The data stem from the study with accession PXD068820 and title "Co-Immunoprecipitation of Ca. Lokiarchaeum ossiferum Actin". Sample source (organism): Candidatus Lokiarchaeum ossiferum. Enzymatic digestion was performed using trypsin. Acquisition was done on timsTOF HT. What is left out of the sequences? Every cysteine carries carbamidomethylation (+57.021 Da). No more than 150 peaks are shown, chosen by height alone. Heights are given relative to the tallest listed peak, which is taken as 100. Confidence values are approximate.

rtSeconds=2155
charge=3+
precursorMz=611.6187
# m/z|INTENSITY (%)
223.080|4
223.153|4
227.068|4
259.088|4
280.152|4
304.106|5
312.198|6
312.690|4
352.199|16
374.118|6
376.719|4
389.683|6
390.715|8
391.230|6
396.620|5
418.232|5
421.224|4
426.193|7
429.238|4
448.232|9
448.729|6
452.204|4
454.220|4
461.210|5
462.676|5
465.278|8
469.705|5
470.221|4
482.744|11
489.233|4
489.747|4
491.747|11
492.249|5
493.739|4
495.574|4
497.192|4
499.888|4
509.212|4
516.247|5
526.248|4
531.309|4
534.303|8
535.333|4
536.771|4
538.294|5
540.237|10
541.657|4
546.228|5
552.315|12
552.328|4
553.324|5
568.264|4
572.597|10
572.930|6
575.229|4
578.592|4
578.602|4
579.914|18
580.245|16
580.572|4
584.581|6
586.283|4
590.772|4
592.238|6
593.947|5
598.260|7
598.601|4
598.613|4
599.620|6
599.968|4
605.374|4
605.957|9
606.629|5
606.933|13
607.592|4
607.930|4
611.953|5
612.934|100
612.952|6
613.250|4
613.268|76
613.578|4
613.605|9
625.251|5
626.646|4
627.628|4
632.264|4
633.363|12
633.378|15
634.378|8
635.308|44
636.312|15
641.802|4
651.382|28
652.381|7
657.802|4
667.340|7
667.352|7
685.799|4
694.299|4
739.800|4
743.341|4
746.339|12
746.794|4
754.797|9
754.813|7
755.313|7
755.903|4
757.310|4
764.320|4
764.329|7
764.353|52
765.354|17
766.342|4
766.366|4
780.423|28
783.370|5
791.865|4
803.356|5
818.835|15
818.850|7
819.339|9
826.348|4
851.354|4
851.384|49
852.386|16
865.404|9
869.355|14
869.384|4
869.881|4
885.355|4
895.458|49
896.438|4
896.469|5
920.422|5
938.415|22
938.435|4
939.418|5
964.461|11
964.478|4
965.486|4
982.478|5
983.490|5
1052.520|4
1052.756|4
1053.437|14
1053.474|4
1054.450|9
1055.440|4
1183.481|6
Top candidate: ITHLSVEDSSEEDIMK [99%]
Mods: none | Elemental formula: C76H125N19O31S | Share of listed intensity explained: 42% | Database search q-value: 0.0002
Fragment assignments: 391.230 (y3) | 635.308 (y5) | 764.353 (y6) | 851.384 (y7) | 426.193 (y7++) | 938.415 (y8) | 469.705 (y8++) | 1053.437 (y9) | 352.199 (b3) | 465.278 (b4) | 552.315 (b5) | 651.382 (b6) | 780.423 (b7) | 390.715 (b7++) | 895.458 (b8) | 448.232 (b8++) | 982.478 (b9) | 491.747 (b9++) | 489.233 (y4-NH3) | 746.339 (y6-H2O) | 920.422 (y8-H2O) | 632.264 (y11-H2O++) | 534.303 (b5-H2O) | 633.378 (b6-H2O) | 964.478 (b9-H2O) | 482.744 (b9-H2O++) | 526.248 (b10-H2O++) | 590.772 (b11-H2O++) | 605.957 (precursor-NH3+++) | 374.118 (EED internal) | 492.249 (b9++ 13C) | 634.378 (b6-H2O 13C) | 636.312 (y5 13C) | 652.381 (b6 13C) | 765.354 (y6 13C) | 852.386 (y7 13C) | 896.469 (b8 13C) | 939.418 (y8 13C) | 965.486 (b9-H2O 13C) | 983.490 (b9 13C) | 1054.450 (y9 13C)